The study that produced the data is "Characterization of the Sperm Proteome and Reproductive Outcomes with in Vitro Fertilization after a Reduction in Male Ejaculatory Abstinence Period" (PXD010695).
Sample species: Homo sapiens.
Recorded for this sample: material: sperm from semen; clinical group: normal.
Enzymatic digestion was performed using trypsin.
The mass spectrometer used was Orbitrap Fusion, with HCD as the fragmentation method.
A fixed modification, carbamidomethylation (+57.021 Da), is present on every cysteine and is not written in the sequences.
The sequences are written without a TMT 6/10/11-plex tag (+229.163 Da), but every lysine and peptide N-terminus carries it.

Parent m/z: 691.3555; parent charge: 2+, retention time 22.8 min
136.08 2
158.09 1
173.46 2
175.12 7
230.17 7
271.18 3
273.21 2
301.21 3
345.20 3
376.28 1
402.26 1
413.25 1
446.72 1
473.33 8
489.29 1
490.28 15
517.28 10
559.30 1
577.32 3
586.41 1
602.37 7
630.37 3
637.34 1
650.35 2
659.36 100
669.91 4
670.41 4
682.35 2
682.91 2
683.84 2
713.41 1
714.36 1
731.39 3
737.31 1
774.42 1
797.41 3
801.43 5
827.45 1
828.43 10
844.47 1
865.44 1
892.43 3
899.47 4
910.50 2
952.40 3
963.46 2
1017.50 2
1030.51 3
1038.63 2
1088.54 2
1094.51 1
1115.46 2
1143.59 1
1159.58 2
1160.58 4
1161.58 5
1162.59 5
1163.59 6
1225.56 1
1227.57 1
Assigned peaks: 158.09 = y1-NH3; 175.12 = y1; 230.17 = tag ion; 271.18 = y2-NH3; 273.21 = a1; 301.21 = b1; 402.26 = b2; 489.29 = a3; 490.28 = y4; 517.28 = b3; 602.37 = a4; 630.37 = b4; 659.36 = precursor-CH4SO++; 682.35 = precursor-H2O++; 713.41 = b5-CH4SO; 801.43 = y7-CH4SO; 828.43 = b6-CH4SO; 892.43 = b6; 899.47 = b7-CH4SO; 963.46 = b7; 1017.50 = y9-CH4SO; 1030.51 = b8-CH4SO; 1094.51 = b8; 1143.59 = b9-CH4SO
Rank 1: ATDIM(+15.99)DAMLR
Match confidence: near certain, 99%
Elemental formula: C54[13C]4H101N14[15N]O19S2
Error: +1.5 ppm
Matched intensity: 69%
Bond coverage: 8 of 9
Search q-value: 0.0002
From protein: A-kinase anchor protein 3 (AKAP3, O75969)
Location: 370-379
Neutral mass: 1380.696 Da
Residues whose order the peaks leave open: M5-D6
Probable second peptide in the scan: DPFAHLPK (2+, m/z 691.91): 376.28 = y1; 473.33 = y2; 586.41 = y3; 797.41 = b5; 910.50 = b6; 1038.63 = y7